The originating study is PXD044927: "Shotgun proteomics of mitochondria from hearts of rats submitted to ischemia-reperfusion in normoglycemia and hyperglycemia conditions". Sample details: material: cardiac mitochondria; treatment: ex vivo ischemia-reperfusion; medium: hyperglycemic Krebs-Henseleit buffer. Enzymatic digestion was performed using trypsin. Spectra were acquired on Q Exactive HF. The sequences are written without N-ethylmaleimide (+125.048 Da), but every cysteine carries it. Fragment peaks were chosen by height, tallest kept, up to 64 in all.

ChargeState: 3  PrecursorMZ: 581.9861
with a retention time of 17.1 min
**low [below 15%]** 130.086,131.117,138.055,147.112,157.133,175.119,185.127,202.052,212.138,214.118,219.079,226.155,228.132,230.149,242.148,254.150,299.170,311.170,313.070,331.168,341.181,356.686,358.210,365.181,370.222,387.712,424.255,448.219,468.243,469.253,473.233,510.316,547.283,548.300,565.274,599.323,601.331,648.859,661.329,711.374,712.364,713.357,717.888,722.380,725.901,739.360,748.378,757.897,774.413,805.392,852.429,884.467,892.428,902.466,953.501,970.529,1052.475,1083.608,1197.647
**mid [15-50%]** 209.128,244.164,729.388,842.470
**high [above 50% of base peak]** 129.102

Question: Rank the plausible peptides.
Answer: TKAM[Oxidation]VNLQIQKDNPK (high)

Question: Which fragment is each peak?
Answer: 129.10 = y1-H2O, 130.09 = y1-NH3, 147.11 = y1, 212.14 = b2-H2O, 214.12 = int. VN, 219.08 = int. AM[Oxidation], 226.16 = y2-H2O, 228.13 = int. NL, 230.15 = b2, 242.15 = int. LQ, 244.16 = y2, 331.17 = b6 2+, 341.18 = y3-NH3, 356.69 = y6-NH3 2+, 358.21 = y3, 387.71 = b7 2+, 448.22 = b4, 473.23 = y4, 547.28 = b5, 548.30 = y14 3+, 599.32 = y10 2+, 601.33 = y5, 648.86 = y11 2+, 661.33 = b6, 711.37 = y6-H2O, 712.36 = y6-NH3, 722.38 = y12 2+, 725.90 = y13-CH4SO 2+, 729.39 = y6, 757.90 = y13 2+, 774.41 = b7, 842.47 = y7, 884.47 = b8-H2O, 902.47 = b8, 953.50 = y8-NH3, 970.53 = y8, 1083.61 = y9, 1197.65 = y10